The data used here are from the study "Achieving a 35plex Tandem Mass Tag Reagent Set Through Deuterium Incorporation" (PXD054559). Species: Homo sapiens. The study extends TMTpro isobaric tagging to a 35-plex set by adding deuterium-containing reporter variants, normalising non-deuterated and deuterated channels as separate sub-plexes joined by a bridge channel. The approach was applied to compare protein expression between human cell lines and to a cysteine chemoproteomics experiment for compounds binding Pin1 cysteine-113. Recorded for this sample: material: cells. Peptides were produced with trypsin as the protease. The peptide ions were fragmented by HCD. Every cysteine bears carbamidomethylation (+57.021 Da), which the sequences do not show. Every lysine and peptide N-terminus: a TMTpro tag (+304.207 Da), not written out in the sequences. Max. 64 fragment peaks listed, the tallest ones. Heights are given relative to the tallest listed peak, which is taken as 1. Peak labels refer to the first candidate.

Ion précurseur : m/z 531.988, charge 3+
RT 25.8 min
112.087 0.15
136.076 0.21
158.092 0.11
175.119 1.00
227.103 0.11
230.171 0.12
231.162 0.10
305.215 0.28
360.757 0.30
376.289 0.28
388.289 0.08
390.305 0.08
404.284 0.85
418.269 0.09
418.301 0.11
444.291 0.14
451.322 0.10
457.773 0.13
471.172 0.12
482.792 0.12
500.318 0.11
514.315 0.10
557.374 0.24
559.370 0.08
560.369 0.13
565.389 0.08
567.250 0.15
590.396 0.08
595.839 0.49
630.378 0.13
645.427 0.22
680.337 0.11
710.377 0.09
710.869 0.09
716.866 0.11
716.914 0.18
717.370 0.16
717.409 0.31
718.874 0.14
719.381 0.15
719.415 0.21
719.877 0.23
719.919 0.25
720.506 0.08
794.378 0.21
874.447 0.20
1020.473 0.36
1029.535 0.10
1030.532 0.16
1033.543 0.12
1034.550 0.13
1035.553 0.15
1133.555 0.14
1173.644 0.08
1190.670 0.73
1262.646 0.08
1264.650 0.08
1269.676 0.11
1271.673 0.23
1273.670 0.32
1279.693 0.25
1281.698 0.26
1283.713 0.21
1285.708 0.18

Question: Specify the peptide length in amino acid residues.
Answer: 8 residues long.

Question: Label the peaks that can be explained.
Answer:
175.119 y1
720.506 y3
360.757 y3(2+)
418.269 y4(2+)
482.792 y5(2+)
1190.670 y7
595.839 y7(2+)
404.284 b1
630.378 b3
874.447 b5
158.092 y1-NH3
590.396 y2-NH3
1173.644 y7-NH3
376.289 a1
471.172 int(PEED)
112.087 R-NH3 immonium
305.215 tag ion

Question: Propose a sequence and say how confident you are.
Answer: VPEEDLKR
Assignment confidence: very high
Not ruled out: nothing close